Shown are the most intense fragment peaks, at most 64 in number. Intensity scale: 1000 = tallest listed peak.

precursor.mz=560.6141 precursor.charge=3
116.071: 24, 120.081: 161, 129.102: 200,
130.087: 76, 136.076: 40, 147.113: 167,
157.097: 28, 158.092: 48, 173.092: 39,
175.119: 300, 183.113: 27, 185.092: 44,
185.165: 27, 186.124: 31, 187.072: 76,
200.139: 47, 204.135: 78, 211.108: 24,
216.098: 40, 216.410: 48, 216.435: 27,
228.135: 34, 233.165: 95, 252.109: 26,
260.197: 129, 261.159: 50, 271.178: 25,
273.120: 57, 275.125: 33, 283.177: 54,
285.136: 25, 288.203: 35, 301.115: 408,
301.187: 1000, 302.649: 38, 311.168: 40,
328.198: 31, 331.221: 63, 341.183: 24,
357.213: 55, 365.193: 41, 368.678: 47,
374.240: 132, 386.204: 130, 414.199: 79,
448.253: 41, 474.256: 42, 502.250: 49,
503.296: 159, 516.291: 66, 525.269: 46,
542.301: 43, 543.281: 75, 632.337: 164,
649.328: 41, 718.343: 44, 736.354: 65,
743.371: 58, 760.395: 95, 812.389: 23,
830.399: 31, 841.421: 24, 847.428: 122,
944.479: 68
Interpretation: LNHHFSPSQESQIR - firm
Modifications: none
Elemental formula: C72H110N24O23
Calculated mass: 1678.8176 Da
Precursor mass error: +1.7 ppm
Intensity explained: 31%
Cleavages seen: 11 of 13
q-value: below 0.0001
Protein's organism: Echinococcus multilocularis
Residues whose order the peaks leave open: L1-N2, S11-Q12
Annotation:
imm F: 120.081
y1-17: 158.092
y1: 175.119
a2: 200.139
b2-17: 211.108
b2: 228.135
y2-17: 271.178
y2: 288.203
b3: 365.193
b6^2: 368.678
a4: 474.256
b4: 502.250
y4: 503.296
y5: 632.337
b5: 649.328
b6-18: 718.343
b6: 736.354
y6-17: 743.371
y6: 760.395
y7-17: 830.399
y7: 847.428
y8: 944.479

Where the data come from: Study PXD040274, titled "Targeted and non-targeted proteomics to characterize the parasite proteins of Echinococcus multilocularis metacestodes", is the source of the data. The sample was sourced from Echinococcus multilocularis. Recorded for this sample: material: metacestode vesicle tissue; method: nanoLC C18, Q Exactive, data-dependent label-free. Protease: trypsin. Precursor fragmentation: HCD.